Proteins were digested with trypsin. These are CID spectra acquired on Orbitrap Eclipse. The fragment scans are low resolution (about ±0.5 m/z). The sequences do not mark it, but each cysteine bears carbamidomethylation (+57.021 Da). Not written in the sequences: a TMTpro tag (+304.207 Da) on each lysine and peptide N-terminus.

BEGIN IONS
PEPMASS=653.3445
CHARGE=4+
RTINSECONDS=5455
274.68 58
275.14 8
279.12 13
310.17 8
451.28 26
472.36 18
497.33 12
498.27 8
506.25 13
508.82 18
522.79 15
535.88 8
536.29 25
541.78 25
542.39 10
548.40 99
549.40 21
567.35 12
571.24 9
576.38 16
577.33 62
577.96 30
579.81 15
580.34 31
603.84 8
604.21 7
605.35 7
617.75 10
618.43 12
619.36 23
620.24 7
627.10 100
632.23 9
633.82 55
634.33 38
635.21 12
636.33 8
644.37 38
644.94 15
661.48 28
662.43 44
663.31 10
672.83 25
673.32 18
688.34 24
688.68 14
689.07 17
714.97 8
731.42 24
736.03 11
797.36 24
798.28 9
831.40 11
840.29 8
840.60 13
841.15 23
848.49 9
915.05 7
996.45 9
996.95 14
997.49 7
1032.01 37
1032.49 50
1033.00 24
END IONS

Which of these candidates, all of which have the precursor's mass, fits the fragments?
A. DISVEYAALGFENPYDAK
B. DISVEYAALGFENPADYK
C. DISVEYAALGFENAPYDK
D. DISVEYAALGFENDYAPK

DISVEYAALGFENDYAPK, listed as D. Matched b and y ions by option: 9 for A, 8 for B, 8 for C and 11 for D.

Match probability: 99%
Matched peaks:
* 274.68 = y2++
* 451.28 = y1
* 506.25 = y6++ or b6++
* 548.40 = y2
* 549.40 = y2 isotope
* 619.36 = y3
* 633.82 = b9++
* 644.37 = y8++
* 662.43 = b10++
* 672.83 = y9++
* 736.03 = b11++
* 848.49 = b5
* 915.05 = b14++
* 996.45 = b15++ or y15++
* 1032.49 = b16++